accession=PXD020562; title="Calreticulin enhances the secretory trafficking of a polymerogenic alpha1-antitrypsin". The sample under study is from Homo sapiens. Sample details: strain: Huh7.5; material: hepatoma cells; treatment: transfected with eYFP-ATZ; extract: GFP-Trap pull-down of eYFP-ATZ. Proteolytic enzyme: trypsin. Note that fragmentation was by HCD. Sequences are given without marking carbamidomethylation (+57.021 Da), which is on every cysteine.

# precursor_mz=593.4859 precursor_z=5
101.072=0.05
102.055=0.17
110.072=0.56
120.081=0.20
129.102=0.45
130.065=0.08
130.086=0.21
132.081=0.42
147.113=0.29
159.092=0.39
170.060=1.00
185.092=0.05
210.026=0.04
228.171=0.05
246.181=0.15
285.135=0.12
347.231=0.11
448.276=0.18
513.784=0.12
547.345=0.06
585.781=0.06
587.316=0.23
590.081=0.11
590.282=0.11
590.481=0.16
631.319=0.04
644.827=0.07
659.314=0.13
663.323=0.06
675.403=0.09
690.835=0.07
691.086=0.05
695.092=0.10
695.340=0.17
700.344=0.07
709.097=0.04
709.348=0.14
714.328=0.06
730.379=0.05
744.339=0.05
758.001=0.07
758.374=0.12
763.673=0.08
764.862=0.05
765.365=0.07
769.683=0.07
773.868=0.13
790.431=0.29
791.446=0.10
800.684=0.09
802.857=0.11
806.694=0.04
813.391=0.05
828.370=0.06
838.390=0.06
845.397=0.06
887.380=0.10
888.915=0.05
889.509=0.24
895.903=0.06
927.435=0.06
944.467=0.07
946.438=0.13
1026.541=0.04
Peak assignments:
y1+ +K 147.11
y2+ +V 246.18
y3+ +T 347.23
y4+ +T 448.28
y5+ +V 547.35
y6+ +Q 675.40
y7+ +D 790.43
y8+ +V 889.51
y9+ +H 1026.54
y9++ 513.78
y10++ +F 587.32
y15++ 888.92
y16++ +D 946.44
b6+ 845.40
b7+ +V 944.47
b10++ +KDT 644.83
b11++ +E 709.35
b12++ +E 773.87
b13++ +E 838.39
b14++ +D 895.90
b18+++ 763.67
y1-H2O+ 129.10
y1-NH3+ 130.09
y2-H2O+ 228.17
y13-NH3++ 765.37
b6-NH3+ 828.37
b7-NH3+ 927.44
b9-NH3++ 585.78
b11-H2O++ 700.34
b12-H2O++ 764.86
b14-NH3++ 887.38
precursor-NH3^5 590.08
internal FH 285.14
imm. Q 101.07
imm. E 102.06
imm. H 110.07
imm. F 120.08
imm. W 159.09
precursor-NH3^5 13C 590.28
precursor-NH3^5 13C2 590.48
Top hit: WERPFEVKDTEEEDFHVDQVTTVK [secure]
Theoretical neutral mass: 2962.3985 Da | Mass error: -1.8 ppm | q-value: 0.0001 | Protein match: Alpha-1-antitrypsin (SERPINA1, P01009) | Organism: Homo sapiens | Order not fixed by the main ion series: W1-E6